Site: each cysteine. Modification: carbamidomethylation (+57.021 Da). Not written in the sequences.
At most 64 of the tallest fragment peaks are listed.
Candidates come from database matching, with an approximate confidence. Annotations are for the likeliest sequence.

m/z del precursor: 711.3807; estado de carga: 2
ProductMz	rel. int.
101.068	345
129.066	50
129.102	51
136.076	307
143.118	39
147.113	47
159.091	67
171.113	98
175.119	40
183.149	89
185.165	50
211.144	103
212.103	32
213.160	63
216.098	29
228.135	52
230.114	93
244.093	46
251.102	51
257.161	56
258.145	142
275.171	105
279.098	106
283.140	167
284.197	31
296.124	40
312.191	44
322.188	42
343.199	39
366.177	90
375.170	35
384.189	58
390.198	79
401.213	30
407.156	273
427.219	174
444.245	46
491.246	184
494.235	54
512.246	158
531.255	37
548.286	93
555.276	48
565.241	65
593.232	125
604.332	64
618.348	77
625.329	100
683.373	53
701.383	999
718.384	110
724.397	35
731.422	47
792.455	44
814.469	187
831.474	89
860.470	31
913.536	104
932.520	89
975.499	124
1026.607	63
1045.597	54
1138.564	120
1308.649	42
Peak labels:
129.102 y1-H2O
136.076 immonium Y
143.118 a2
147.113 y1
171.113 b2
284.197 b3
618.348 y5
731.422 y6
860.470 y7
975.499 y8
1138.564 y9
1308.649 y11
Suggested sequence: IGLYDEITEQLK
Certainty: moderate
Close rivals: IGLYDEITELQK [very weak]
The peaks leave doubt about the order of one residue pair.
Probably mixed in: YDQWPGQTQIVIPLTDQK, 3+, precursor 710.70. Ions: y2 275.171, b2 279.098, y3 390.198, b3 407.156, y4 491.246, b4 593.232, y5 604.332, y6 701.383, y7 814.469, y8 913.536

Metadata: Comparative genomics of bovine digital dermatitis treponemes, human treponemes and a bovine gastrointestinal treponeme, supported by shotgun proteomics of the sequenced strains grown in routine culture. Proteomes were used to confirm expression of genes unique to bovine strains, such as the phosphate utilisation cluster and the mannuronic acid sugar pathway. Sample conditions: organism: Treponema pedis; material: cell pellet. Digestion was done with trypsin. The instrument used was Q Exactive.